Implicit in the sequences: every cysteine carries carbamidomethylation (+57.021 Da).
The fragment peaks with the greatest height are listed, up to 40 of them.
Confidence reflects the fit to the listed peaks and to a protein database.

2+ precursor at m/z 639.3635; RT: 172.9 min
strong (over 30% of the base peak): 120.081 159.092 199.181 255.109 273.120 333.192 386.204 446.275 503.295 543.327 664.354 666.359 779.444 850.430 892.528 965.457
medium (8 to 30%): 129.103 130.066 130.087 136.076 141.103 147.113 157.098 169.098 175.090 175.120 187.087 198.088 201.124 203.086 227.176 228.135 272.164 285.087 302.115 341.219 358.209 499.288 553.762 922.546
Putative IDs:
- [Carbamyl]-ATGILLYGLASR	firm
Modified residues: carbamylation on the N-terminus
Chemical formula: C57H96N16O17
Backbone bonds with an ion: 8 of 11
Protein match: Glutamine--tRNA ligase (QARS1, P47897)
Position in protein: 51-62
Order not shown by the fragments: A1-G3, A10-S11
Peak labels: {"imm. Y": 136.076, "y1": 175.120, "b2-H2O": 198.088, "internal IL-CO": 199.181, "internal IL": 227.176, "b3-H2O": 255.109, "b3": 273.120, "y3": 333.192, "a4": 358.209, "b4": 386.204, "y4": 446.275, "b5": 499.288, "y5": 503.295, "y6": 666.359, "y7": 779.444, "y8": 892.528}

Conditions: Taxonomy: Homo sapiens. Recorded for this sample: run type: fraction series; strain: HEK293; material: cells; dose: 250 µg peptide; fraction: 04. Cleavage enzyme: trypsin. Ions fragmented via HCD.